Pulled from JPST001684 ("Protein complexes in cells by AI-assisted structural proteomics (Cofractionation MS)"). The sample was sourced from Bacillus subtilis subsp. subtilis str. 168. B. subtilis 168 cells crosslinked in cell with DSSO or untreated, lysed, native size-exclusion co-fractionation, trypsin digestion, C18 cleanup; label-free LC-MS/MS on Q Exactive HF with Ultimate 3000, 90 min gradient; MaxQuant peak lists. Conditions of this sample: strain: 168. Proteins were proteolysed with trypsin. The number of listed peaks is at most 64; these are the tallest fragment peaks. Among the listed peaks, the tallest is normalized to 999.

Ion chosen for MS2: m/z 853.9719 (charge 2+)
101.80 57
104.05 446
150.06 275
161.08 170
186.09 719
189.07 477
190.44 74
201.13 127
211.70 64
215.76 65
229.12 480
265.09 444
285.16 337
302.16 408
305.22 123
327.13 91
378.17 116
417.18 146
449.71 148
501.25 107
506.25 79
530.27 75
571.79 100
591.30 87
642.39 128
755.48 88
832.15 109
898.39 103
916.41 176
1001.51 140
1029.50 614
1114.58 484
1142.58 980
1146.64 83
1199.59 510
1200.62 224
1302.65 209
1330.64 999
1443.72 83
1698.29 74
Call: ANVLYYDIIGPLIDK
Probability: 90%
Runners-up: none
Mods: none
Elemental formula: C81H127N17O23
Calculated monoisotopic mass: 1705.9291 Da
Share of listed intensity explained: 13%
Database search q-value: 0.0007
Protein match: Putative pyruvate, phosphate dikinase regulatory protein (yqfL, P54470)
Location: 83-97
Protein's organism: Bacillus subtilis
Neutral mass: 1705.929 Da
Order taken from the database: A1-N2, L4-Y5, Y6-I8, G10-K15
Peak labels:
186.09	b2
285.16	b3
642.39	y6
755.48	y7
1146.64	y10